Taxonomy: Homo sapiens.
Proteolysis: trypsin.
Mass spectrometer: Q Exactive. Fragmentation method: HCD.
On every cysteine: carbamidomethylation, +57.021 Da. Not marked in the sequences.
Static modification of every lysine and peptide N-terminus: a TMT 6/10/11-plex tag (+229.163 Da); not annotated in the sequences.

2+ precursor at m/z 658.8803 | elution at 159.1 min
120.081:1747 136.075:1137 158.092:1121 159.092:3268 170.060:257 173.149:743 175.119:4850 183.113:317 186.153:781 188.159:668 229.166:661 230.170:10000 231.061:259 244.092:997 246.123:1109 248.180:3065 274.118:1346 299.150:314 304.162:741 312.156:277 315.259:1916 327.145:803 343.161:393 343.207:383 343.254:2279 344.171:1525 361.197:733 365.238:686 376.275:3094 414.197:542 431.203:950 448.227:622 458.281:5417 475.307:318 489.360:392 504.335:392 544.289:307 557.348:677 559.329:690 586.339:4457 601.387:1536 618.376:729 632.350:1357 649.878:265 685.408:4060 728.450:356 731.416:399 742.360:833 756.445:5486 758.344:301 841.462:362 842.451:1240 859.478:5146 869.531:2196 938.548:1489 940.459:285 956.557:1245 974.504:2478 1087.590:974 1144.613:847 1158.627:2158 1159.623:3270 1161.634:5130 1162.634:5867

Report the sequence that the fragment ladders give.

For precursor m/z 658.8803 and charge 2+: neutral mass 1315.746 Da.

With water plus a proton (19.018) as the starting point, the y ladder from the C-terminus reads:
y1 175.119: +156.101 = R
y2 361.197: +186.078 = W
y3 448.227: +87.030 = S
y5 632.350: +184.123 = a gap consistent with A + L/I
y6 731.416: +99.066 = V
y7 859.478: +128.062 = Q
y8 974.504: +115.026 = D
What is left from the last y ion to MH+: 342.25 = L/I with the terminal +229.16

b fragments, read from the N-terminus, starting with one proton (1.007):
b1 343.254: +342.247 = L/I with the terminal +229.16
b2 458.281: +115.027 = D
b3 586.339: +128.058 = Q
b4 685.408: +99.069 = V
b5 756.445: +71.037 = A
b6 869.531: +113.086 = L/I
b7 956.557: +87.026 = S
Remaining mass between the last b ion and MH+ - H2O: 342.19 = a gap consistent with R + W

Result: LDQVALSWR, 1315.745 Da (calculated). Telling L from I takes more than these masses.

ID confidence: 99%
Assigned peaks: 158.092 is y1-NH3, 159.092 is immonium W, 175.119 is y1, 230.170 is whole tag, 244.092 is int(DQ), 246.123 is int(SW-CO), 274.118 is int(SW), 315.259 is a1, 343.161 is int(DQV), 343.254 is b1, 344.171 is y2-NH3, 361.197 is y2, 414.197 is int(DQVA), 431.203 is y3-NH3, 448.227 is y3, 458.281 is b2, 544.289 is y4-NH3, 586.339 is b3, 632.350 is y5, 649.878 is parent-H2O++, 685.408 is b4, 728.450 is a5, 731.416 is y6, 756.445 is b5, 841.462 is y7-H2O, 842.451 is y7-NH3, 859.478 is y7, 869.531 is b6, 938.548 is b7-H2O, 956.557 is b7, 974.504 is y8